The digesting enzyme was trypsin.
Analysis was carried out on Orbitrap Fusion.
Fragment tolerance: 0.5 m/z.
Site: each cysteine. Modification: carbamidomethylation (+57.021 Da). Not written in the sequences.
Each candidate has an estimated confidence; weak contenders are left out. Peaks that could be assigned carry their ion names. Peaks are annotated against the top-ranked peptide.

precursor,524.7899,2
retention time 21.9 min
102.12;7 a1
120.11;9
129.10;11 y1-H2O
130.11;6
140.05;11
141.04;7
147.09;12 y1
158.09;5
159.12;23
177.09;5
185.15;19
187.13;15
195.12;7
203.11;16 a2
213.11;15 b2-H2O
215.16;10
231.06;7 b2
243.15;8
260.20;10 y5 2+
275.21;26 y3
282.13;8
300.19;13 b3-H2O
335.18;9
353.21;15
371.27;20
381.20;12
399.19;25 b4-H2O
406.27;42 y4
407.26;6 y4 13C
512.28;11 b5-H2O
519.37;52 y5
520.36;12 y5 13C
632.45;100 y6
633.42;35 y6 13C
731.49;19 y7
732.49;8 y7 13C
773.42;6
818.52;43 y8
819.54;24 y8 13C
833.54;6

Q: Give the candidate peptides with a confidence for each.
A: ETSVLLMGAK (0.99)